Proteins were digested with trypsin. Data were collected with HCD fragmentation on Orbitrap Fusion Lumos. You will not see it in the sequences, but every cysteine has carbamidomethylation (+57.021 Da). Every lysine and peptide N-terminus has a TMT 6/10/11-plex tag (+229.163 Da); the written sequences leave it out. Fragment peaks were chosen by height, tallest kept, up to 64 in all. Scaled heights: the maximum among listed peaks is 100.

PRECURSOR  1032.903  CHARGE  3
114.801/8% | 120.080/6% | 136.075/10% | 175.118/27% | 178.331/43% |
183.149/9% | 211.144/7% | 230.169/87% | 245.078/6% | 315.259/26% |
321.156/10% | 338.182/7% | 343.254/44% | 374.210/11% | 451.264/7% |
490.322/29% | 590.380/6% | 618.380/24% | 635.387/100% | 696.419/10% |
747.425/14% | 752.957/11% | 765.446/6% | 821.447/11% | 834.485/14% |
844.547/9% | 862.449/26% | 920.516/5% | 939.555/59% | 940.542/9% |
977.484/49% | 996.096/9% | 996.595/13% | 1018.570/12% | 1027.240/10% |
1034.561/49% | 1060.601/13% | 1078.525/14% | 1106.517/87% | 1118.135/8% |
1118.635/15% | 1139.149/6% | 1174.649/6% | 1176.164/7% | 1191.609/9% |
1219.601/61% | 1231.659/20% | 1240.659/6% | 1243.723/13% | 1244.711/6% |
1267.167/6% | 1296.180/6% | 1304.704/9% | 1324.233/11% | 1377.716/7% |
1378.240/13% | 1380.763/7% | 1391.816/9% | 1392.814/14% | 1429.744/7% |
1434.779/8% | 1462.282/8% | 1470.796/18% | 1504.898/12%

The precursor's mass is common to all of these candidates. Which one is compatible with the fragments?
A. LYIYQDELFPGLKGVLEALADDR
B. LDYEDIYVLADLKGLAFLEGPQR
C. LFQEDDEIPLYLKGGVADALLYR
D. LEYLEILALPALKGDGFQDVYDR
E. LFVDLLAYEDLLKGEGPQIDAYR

LFQEDDEIPLYLKGGVADALLYR, labeled C.

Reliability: 0.99
Explained peaks:
175.118: y(1)
338.182: y(2)
451.264: y(3)
635.387: y(5)
821.447: y(7)
920.516: y(8)
1034.561: y(10)
1391.816: y(11)
696.419: y(11) 2+
1504.898: y(12)
752.957: y(12) 2+
834.485: y(13) 2+
939.555: y(15) 2+
996.096: y(16) 2+
1118.135: y(18) 2+
1377.716: y(22) 2+
343.254: b(1)
490.322: b(2)
618.380: b(3)
747.425: b(4)
862.449: b(5)
977.484: b(6)
1106.517: b(7)
1219.601: b(8)
1429.744: b(10)
1231.659: b(18) 2+
1267.167: b(19) 2+
321.156: y(2)-NH3
315.259: a(1)
590.380: a(3)
1078.525: a(7)
1191.609: a(8)
1027.240: precursor-NH3 3+
183.149: int IP-CO
211.144: int IP
245.078: int ED
844.547: int PLYLK
120.080: imm(F)
136.075: imm(Y)
230.169: whole tag
996.595: y(16) 2+ isotope
1118.635: y(18) 2+ isotope
1392.814: y(11) isotope